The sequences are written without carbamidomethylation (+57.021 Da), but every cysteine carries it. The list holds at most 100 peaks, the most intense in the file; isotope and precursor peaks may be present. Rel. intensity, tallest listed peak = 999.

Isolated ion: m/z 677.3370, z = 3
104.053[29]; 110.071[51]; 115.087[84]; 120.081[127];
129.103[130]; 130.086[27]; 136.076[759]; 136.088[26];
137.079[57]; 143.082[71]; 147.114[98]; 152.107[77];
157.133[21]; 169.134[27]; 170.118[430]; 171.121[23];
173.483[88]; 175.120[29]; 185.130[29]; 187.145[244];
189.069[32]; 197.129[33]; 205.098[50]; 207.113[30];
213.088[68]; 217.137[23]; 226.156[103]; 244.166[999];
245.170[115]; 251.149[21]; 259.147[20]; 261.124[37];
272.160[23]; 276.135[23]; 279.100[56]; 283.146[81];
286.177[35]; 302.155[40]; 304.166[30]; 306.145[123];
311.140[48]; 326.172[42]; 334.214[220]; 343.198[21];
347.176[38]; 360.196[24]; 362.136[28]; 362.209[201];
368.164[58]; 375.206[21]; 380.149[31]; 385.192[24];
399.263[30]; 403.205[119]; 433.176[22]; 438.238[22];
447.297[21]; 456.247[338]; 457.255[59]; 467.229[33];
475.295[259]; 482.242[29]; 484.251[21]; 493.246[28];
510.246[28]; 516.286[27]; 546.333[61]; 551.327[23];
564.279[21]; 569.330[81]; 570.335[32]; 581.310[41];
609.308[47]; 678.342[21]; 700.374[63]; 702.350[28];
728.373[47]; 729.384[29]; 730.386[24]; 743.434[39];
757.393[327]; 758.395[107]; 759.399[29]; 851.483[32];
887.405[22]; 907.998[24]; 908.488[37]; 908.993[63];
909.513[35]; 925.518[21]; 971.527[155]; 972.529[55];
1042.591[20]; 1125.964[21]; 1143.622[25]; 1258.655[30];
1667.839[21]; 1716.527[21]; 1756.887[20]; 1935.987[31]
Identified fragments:
m/z 147.11: y1 +K
m/z 244.17: y2 +P
m/z 456.25: y4 +PD
m/z 569.33: y5 +L
m/z 700.37: y6 +M
m/z 757.39: y7 +G
m/z 971.53: y8 +K[+86.0368]
m/z 1143.62: y10 +TA
m/z 1258.66: y11 +D
m/z 143.08: b2 +AA
m/z 306.15: b3 +Y
m/z 510.25: b5 +FG
m/z 609.31: b6 +V
m/z 887.41: b8 +YD
m/z 129.10: y1-H2O
m/z 130.09: y1-NH3
m/z 226.16: y2-H2O
m/z 438.24: y4-H2O
m/z 551.33: y5-H2O
m/z 702.35: y12-H2O²⁺
m/z 115.09: a2
m/z 482.24: a5
m/z 581.31: a6
m/z 189.07: int. GM
m/z 205.10: int. FG
m/z 213.09: int. PD
m/z 272.16: int. K[+86.0368]G
m/z 279.10: int. YD
m/z 283.15: int. YF-CO
m/z 286.18: int. AK[+86.0368]
m/z 302.16: int. GML
m/z 304.17: int. FGV
m/z 311.14: int. YF
m/z 326.17: int. LPD
m/z 343.20: int. AK[+86.0368]G
m/z 362.14: int. YDT-H2O
m/z 368.16: int. YFG
m/z 380.15: int. YDT
m/z 403.21: int. K[+86.0368]GM
m/z 467.23: int. YFGV
m/z 516.29: int. K[+86.0368]GML
m/z 104.05: Imm-M
m/z 120.08: Imm-F
m/z 136.08: Imm-Y
m/z 137.08: Imm-Y 13C
m/z 245.17: y2 13C
m/z 570.34: y5 13C
m/z 758.40: y7 13C
m/z 759.40: y7 13C2
m/z 972.53: y8 13C
Candidates:
  AAYFGVYDTAK[+86.0368]GMLPDPK, 90%
Mods: hydroxyisobutyrylation on K11; Precursor error: +1.2 ppm; Protein match: ADP/ATP translocase 1 (Slc25a4, P48962); Location: 189-206; Taxon: Mus musculus

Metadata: The sample originates from Mus musculus. Proteolysis: trypsin. Acquisition details: instrument Q Exactive Plus, fragmentation HCD.